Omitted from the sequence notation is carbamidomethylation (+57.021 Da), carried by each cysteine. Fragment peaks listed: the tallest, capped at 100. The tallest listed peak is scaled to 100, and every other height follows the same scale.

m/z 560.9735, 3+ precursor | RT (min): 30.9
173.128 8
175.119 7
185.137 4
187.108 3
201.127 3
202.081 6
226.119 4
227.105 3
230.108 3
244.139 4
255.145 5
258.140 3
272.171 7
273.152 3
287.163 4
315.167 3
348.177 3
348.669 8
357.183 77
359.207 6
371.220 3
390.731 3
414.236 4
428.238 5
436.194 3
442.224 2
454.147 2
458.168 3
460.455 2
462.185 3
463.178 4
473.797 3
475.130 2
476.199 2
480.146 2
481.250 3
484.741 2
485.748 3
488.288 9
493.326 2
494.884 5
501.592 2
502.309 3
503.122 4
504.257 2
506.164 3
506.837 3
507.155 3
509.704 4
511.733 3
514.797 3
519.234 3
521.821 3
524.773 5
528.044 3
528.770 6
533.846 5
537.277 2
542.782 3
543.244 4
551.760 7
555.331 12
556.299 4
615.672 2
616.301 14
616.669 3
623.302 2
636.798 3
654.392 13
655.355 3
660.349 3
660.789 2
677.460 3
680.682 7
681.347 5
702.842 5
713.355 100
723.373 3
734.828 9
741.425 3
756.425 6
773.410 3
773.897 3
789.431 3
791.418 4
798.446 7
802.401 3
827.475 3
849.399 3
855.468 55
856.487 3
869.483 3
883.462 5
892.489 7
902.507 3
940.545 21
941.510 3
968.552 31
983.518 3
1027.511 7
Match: SRPTLVSGGLPQESPR [high, 99%]
PTMs: none
Calculated mass: 1679.8955 Da
Error: +1.9 ppm
Explained intensity: 58%
Protein: Protein kinase (TGME49_239420, S8GQI4)
Organism: Toxoplasma gondii
Neutral mass: 1679.899 Da
Peaks accounted for: 175.12 y1; 272.17 y2; 359.21 y3; 616.30 y5; 713.36 y6; 357.18 y6++; 883.46 y8; 1027.51 y10; 244.14 b2; 555.33 b5; 654.39 b6; 741.43 b7; 371.22 b7++; 798.45 b8; 855.47 b9; 428.24 b9++; 968.55 b10; 255.15 y2-NH3; 348.18 y6-H2O++; 348.67 y6-NH3++; 827.48 a9; 187.11 internal-VS; 202.08 internal-SGG; 226.12 internal-PQ; 315.17 internal-SGGL

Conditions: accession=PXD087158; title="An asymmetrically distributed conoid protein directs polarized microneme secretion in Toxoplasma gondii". Biological source: Toxoplasma gondii ME49. Sample conditions: extract: streptavidin enrichment of biotinylated proteins, in-gel tryptic digest. Enzyme: trypsin.